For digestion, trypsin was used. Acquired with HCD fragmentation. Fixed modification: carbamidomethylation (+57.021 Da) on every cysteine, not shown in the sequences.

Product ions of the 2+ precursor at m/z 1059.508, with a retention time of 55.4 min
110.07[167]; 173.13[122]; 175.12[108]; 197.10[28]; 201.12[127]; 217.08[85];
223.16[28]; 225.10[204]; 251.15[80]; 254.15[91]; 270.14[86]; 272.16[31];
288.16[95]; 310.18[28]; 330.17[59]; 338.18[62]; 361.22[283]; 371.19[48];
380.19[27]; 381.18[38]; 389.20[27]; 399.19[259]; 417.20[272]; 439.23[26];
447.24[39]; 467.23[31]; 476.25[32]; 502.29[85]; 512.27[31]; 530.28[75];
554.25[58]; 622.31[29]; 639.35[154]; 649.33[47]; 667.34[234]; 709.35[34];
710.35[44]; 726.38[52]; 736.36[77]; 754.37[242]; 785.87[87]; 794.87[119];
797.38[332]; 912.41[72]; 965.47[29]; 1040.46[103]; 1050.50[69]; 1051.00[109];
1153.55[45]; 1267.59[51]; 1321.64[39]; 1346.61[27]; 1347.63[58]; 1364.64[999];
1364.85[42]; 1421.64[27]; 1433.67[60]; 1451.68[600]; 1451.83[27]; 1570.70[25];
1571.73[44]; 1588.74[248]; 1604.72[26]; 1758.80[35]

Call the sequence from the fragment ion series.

The neutral mass calculated from the precursor m/z 1059.508 and charge 2+ is 2117.001 Da.

y series | from C-terminus | start H2O + H+ (19.018):
y1 175.12: +156.10 = R
y3 361.22: +186.10 = a gap consistent with S + V
y4 476.25: +115.03 = D
y6 710.35: +234.10 = a gap consistent with A + Y, or F + S, or H + P
y7 797.38: +87.03 = S
y8 912.41: +115.03 = D
y9 1040.46: +128.05 = Q
y10 1153.55: +113.09 = L/I
y11 1267.59: +114.04 = N
y12 1364.64: +97.05 = P
y13 1451.68: +87.04 = S
y14 1588.74: +137.06 = H
Intact peptide (MH+) less the final y ion: 529.27 = unidentified residues

b ions: N-terminus first, starting mass one proton (1.007):
b2 201.12: +200.11 = a gap consistent with L/I + S, or T + V
b3 288.16: +87.04 = S
b4 417.20: +129.04 = E
b5 530.28: +113.08 = L/I
b6 667.34: +137.06 = H
b7 754.37: +87.03 = S
b9 965.47: +211.10 = a gap consistent with N + P
b ion 1321.64: +356.17 = unidentified residues

These steps get as far as [200.11 Da]SELHSPNLQDS[234.10 Da]D[186.10 Da]R, leaving the gaps open. L = Leu or Ile.

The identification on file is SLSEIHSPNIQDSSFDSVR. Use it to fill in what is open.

200.11 Da is SL, whose residues add up to 200.116.
234.10 Da is SF, whose residues add up to 234.100.
186.10 Da is SV, whose residues add up to 186.100.
The whole peptide comes to 2117.003 Da, against 2117.001 measured.

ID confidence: 99%
Fragment matches:
m/z 110.07: imm. H
m/z 173.13: a2
m/z 175.12: y1
m/z 197.10: int(HS-CO)
m/z 201.12: b2
m/z 217.08: int(SE)
m/z 223.16: int(IH-CO)
m/z 225.10: int(HS)
m/z 251.15: int(IH)
m/z 270.14: b3-H2O
m/z 288.16: b3
m/z 330.17: int(LSE)
m/z 338.18: int(IHS)
m/z 361.22: y3
m/z 380.19: int(EIH)
m/z 389.20: a4
m/z 399.19: b4-H2O
m/z 417.20: b4
m/z 467.23: int(SEIH)
m/z 476.25: y4
m/z 502.29: a5
m/z 512.27: b5-H2O
m/z 530.28: b5
m/z 639.35: a6
m/z 649.33: b6-H2O
m/z 667.34: b6
m/z 710.35: y6
m/z 726.38: a7
m/z 736.36: b7-H2O
m/z 754.37: b7
m/z 785.87: y14-H2O(2+)
m/z 794.87: y14(2+)
m/z 797.38: y7
m/z 912.41: y8
m/z 965.47: b9
m/z 1040.46: y9
m/z 1050.50: p-H2O(2+)
m/z 1051.00: p-NH3(2+)
m/z 1153.55: y10
m/z 1267.59: y11
m/z 1321.64: b12
m/z 1347.63: y12-NH3
m/z 1364.64: y12
m/z 1433.67: y13-H2O
m/z 1451.68: y13
m/z 1588.74: y14